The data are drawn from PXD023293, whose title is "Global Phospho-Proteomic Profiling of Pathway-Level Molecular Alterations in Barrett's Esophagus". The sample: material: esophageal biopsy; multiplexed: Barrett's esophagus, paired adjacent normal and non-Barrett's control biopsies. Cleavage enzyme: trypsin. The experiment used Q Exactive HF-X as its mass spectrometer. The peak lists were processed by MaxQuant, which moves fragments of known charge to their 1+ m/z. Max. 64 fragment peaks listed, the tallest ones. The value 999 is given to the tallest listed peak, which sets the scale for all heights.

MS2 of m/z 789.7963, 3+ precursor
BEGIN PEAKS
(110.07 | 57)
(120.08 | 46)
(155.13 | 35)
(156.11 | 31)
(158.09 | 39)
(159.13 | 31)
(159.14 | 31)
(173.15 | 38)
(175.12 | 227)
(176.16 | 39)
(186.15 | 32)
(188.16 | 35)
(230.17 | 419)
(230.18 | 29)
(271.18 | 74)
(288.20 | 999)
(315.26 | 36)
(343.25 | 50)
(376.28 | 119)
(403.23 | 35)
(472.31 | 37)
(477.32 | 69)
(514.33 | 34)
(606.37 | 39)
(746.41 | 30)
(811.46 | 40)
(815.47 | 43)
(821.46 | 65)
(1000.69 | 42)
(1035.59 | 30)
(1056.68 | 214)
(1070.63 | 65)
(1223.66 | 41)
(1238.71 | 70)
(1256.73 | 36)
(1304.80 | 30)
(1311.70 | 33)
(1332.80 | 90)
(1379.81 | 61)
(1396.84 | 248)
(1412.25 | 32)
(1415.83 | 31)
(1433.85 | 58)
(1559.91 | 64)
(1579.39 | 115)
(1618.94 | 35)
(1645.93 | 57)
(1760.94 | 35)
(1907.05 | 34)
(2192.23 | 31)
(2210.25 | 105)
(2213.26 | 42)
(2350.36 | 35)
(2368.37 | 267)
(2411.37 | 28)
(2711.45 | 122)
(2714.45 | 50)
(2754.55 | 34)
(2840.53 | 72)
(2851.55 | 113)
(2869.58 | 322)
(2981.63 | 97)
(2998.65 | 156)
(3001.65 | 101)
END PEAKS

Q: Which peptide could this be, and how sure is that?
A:
1. [TMT6plex]-ILK[TMT6plex]QDFETLSQETK[TMT6plex] (0.99)

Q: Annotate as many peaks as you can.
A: 230.17 = intact tag, 1056.68 = b5, 376.28 = y1, 1332.80 = b7, 477.32 = y2, 821.46 = y5, 1433.85 = b8, 343.25 = b1, 120.08 = imm F, 606.37 = y3, 315.26 = a1, 1311.70 = y9, 1415.83 = b8-H2O, 1304.80 = a7, 1035.59 = y7